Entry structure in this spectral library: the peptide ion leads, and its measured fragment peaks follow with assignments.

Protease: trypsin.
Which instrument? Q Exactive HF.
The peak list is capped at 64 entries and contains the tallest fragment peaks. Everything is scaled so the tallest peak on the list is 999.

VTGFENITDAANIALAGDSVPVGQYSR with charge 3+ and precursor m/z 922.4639
197.129:28 int(VP)
200.139:26 int(NI-CO)
201.123:41 b2+
211.142:19
218.149:29
228.134:32 int(NI)
233.162:21
235.107:26
244.094:21
266.149:31
382.210:23 int(PVGQ)
403.709:26 y7++
435.184:30 int(TGFE)
473.199:30
524.748:47
544.233:22
560.272:40
572.806:22
586.284:44
610.297:112 y5+
640.284:24
673.828:98
709.359:45 y6+
709.846:24
744.369:30 b7-NH3+
761.383:43 b7+
762.399:36
789.391:48 y7-NH3+
799.907:24
800.401:41
806.414:999 y7+
862.423:28 b8+
905.475:92 y8+
977.441:27 b9+
992.512:196 y9+
1048.485:38 b10+
1102.529:27
1107.543:96 y10+
1108.531:39
1119.524:50 b11+
1120.508:26
1146.557:37 y11-H2O+
1164.565:370 y11+
1216.555:32 b12-NH3+
1233.568:226 b12+
1235.597:150 y12+
1348.685:50 y13+
1419.707:42 y14+
2808.455:29
Certainty: 99%

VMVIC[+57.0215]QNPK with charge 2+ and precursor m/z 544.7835
84.045:139 immonium Q-NH3
84.081:191 immonium K-NH3
86.061:254
86.097:999 immonium L/I
101.071:152 immonium Q
104.053:114 immonium M
120.081:236
129.066:93
129.102:326 y1-H2O+
130.086:105 y1-NH3+
136.076:119
143.081:78
143.118:187
147.113:216 y1+
155.118:645
157.133:240
159.076:67
171.076:126
171.112:89
175.119:98
177.102:146
185.129:92
185.164:167
187.071:52
196.144:127
197.128:192
203.121:967 a2+
211.940:60
214.154:218
218.150:90
224.138:56
225.123:57
226.154:74 y2-H2O+
231.116:614 b2+
242.113:92
244.165:207 y2+
254.150:52
289.096:143 int(C[+57.0215]Q)
299.170:65
301.186:52
329.181:52
330.183:84 b3+
341.181:74 y3-NH3+
357.139:51
358.208:148 y3+
367.233:71
403.138:131 int(C[+57.0215]QN)
420.211:64
442.726:176
474.267:88
486.264:80 y4+
528.312:67
575.314:96
643.338:101
646.296:325 y5+
676.363:192
677.357:61
714.375:77
759.379:245 y6+
771.404:121
809.416:50
818.393:75
846.460:79
858.448:185 y7+
Certainty: 99%